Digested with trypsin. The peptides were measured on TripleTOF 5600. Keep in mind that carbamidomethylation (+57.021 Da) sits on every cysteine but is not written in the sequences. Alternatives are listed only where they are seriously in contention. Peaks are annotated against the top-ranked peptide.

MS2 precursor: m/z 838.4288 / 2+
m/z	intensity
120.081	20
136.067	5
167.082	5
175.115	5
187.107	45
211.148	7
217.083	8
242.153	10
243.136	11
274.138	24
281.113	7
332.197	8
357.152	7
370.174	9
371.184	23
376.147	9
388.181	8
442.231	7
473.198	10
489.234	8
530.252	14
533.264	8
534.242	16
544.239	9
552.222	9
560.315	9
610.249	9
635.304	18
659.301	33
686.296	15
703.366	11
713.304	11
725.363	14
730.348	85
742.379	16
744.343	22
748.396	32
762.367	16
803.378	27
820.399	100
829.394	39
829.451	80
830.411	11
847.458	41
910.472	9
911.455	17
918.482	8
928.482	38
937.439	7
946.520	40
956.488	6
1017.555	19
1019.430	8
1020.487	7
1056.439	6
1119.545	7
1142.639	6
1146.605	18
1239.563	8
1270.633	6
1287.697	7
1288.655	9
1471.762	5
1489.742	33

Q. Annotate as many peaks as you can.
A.
187.11: y_2
242.15: b_3
274.14: y_3
370.17: y_4-H2O
388.18: y_4
530.25: y_6
635.30: b_6
659.30: y_7
713.30: y_8-NH3
730.35: y_8
748.40: b_7
829.39: y_9
829.45: b_8-H2O
847.46: b_8
910.47: y_10-H2O
911.46: y_10-NH3
928.48: y_10
946.52: b_9
1017.56: b_10
1146.61: b_11
1288.66: b_13
1471.76: b_15-H2O
1489.74: b_15

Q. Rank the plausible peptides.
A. GALEYTIVVAEAANSPA (confidence 0.99)

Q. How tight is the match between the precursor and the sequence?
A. The m/z calculates to 838.4305, so the error is -2.0 ppm.